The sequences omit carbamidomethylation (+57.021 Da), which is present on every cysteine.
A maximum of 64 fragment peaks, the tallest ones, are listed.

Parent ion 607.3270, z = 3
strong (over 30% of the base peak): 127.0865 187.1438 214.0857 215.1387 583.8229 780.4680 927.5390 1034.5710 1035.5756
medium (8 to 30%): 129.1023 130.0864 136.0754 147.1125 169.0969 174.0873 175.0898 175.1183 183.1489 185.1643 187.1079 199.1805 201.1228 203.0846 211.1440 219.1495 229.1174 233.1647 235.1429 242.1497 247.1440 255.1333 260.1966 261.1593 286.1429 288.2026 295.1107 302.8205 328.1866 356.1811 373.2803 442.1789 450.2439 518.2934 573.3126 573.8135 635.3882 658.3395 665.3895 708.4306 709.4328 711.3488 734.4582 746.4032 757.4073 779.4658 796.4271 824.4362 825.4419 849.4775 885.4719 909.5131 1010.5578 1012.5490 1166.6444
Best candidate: FM[Oxidation]FVIPALQVAHFQR
Reliability: high
Could also be: nothing close
Modified residues: oxidation on M2
Calculated monoisotopic mass: 1818.9603 Da
Explained intensity: 13%
Bonds covered: 8 of 14
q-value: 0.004
Precursor neutral mass: 1818.959 Da
Cleavage: one end was not made by the enzyme
Annotated peaks: 175.12 -> y1; 295.11 -> b2; 442.18 -> b3; 450.24 -> y3; 583.82 -> y10(2+); 658.34 -> y5; 757.41 -> y6; 885.47 -> y7; 1166.64 -> y10

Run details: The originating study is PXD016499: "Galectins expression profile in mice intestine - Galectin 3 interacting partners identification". Sample: Mus musculus. The study asks whether glycolipid- and galectin-driven (GL-Lect) endocytosis operates in mouse intestinal enterocytes. Galectins in jejunum enterocyte lysates were enriched with lactose beads and identified by MS. His-tagged galectin-3 bound to jejunum (versus PBS alone) was pulled down with Ni-NTA to identify its binding partners. The proteins were cleaved with trypsin. Precursor fragmentation: HCD.